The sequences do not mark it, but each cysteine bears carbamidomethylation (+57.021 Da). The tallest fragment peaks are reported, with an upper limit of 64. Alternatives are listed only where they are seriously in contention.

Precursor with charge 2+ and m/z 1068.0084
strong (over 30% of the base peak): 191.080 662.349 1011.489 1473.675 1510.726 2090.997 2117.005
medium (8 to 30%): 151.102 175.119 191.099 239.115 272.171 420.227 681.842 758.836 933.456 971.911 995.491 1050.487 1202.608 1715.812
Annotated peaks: y1 (175.119); b2 (239.115); y4 (420.227); y6 (662.349); b9 (995.491); y9 (1011.489); b13 (1473.675); y13 (1510.726); b15 (1715.812)
Possible peptides:
- THTLGDVRDEHPDLESGTR (90%)
Modifications: none
Molecular formula: C87H139N29O34
Calculated monoisotopic mass: 2134.0039 Da
Precursor mass error: -0.8 ppm
Bond coverage: 7 of 18
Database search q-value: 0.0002
Protein match: Lysine--tRNA ligase (lysX1, A0ABY3YUJ0)
Protein positions: 643-661
Organism: Streptomyces rimosus
Observed mass: 2134.002 Da

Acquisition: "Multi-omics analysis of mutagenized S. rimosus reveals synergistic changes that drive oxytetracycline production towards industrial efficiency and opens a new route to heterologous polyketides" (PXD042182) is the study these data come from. In terms of species, the sample is from Streptomyces rimosus subsp. rimosus. Conditions of this sample: material: cells. Proteins were subjected to digestion with trypsin. The mass spectrometer used for acquisition was Q Exactive HF. Multiply charged fragments may be listed at their singly charged m/z, since the data were charge-deconvoluted.